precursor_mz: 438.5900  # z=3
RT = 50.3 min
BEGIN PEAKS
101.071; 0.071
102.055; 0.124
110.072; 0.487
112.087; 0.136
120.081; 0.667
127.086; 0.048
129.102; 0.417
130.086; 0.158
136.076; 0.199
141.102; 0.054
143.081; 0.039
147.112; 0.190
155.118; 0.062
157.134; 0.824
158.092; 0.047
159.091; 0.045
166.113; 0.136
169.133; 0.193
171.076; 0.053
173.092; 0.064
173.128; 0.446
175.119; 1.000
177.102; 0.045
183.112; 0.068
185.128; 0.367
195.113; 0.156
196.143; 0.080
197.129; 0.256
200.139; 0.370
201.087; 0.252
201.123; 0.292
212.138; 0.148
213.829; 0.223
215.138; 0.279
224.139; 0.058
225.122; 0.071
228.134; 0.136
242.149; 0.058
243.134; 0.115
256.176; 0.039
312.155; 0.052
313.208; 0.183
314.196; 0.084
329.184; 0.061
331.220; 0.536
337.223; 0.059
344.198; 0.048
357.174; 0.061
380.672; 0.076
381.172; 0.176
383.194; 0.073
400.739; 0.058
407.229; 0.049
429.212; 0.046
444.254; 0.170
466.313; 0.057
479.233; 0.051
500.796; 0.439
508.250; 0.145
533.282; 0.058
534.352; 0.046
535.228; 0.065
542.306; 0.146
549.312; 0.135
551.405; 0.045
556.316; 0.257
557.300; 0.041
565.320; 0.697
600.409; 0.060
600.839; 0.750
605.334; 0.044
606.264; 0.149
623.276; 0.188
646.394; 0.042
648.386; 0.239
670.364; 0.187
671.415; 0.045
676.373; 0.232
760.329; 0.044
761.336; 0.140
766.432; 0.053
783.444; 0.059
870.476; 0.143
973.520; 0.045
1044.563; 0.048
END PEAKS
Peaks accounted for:
immonium Q	101.071
immonium E	102.055
immonium R-NH3	112.087
a2	157.134
y1-NH3	158.092
y2++	166.113
int AE-CO	173.092
int LS-CO	173.128
y1	175.119
int LS-H2O	183.112
b2	185.128
int AE	201.087
int LS	201.123
int EL-CO	215.138
int EL-H2O	225.122
int LQ	242.149
int EL	243.134
y2-H2O	313.208
y2-NH3	314.196
y2	331.220
y5++	344.198
int QID	357.174
y6++	400.739
y7++	444.254
y8++	500.796
y4-NH3	542.306
y9-H2O++	556.316
y9++	565.320
y10++	600.839
y5-NH3	670.364
y6-NH3	783.444
y7-NH3	870.476
Sequences that fit:
1. LAELSLQIDRR (confidence 99%)
Elemental formula: C56H100N18O18; Bonds covered: 8 of 10; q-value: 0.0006; Taxon: Dreissena polymorpha; Precursor neutral mass: 1312.748 Da; Residues whose order the peaks leave open: Q7-D9

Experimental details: Material from Dreissena polymorpha was analysed. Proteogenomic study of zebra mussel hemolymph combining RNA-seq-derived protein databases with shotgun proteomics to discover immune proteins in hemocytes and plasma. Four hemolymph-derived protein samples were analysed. Protease: trypsin. MS/MS acquired on Q Exactive.